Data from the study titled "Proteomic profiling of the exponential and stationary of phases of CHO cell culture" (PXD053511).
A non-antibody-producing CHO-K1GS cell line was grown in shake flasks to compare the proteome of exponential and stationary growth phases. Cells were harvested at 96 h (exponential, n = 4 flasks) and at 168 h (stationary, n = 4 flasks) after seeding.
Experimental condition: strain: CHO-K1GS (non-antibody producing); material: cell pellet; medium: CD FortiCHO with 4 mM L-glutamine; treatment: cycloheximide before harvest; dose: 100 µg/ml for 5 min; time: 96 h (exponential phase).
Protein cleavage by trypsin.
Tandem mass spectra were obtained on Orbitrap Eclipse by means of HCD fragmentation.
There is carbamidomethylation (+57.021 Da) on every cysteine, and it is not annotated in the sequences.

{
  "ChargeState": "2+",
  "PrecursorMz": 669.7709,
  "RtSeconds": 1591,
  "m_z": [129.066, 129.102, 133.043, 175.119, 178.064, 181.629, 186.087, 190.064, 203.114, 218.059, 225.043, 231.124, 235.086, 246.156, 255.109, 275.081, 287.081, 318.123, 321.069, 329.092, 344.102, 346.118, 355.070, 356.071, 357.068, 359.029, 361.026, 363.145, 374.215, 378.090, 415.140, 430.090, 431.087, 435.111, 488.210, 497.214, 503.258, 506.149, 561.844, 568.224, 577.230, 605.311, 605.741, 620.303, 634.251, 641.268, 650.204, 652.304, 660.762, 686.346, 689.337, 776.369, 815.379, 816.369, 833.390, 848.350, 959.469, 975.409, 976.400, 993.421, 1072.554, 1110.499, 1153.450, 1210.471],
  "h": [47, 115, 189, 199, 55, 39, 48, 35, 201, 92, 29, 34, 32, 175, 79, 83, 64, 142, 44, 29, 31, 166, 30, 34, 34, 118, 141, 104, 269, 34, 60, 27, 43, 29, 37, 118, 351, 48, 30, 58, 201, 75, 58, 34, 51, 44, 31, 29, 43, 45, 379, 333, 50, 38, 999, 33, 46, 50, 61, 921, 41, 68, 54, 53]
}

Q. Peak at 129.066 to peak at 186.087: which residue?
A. Here the gap is 57.021, a match for glycine (G) with its residue mass of 57.021.

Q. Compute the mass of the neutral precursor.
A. 1337.527 Da, from (m/z − 1.00728) × 2.

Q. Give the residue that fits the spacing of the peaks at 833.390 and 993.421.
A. Subtraction gives 160.031, which matches the residue mass of cysteine (C) with carbamidomethylation (160.031).

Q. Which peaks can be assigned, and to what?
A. 175.119 (y1 +R) | 246.156 (y2 +A) | 374.215 (y3 +Q) | 503.258 (y4 +E) | 689.337 (y5 +W) | 776.369 (y6 +S) | 833.390 (y7 +G) | 993.421 (y8 +C) | 497.214 (y8++) | 1153.450 (y9 +C) | 577.230 (y9++) | 1210.471 (y10 +G) | 605.741 (y10++) | 634.251 (y11++ +G) | 129.066 (b2 +AG) | 186.087 (b3 +G) | 346.118 (b4 +C) | 506.149 (b5 +C) | 650.204 (b7 +GS) | 815.379 (y7-H2O) | 816.369 (y7-NH3) | 975.409 (y8-H2O) | 976.400 (y8-NH3) | 488.210 (y8-H2O++) | 568.224 (y9-H2O++) | 318.123 (a4) | 660.762 (parent-H2O++) | 190.064 (int GC-CO) | 218.059 (int GC) | 275.081 (int GGC) | 321.069 (int CC) | 378.090 (int GCC) | 435.111 (int GGCC) | 133.043 (immonium C(cam))

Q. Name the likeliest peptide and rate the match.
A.
* AGGCCGSWEQAR - 99%

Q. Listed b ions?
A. b2, b3, b4, b5 and b7.

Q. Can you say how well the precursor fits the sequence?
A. The expected m/z is 669.7693, making the error +2.3 ppm.

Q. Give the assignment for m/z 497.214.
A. m/z: 497.214 | Ion: y8++ | Description: the last 8 residues (CGSWEQAR), charge 2+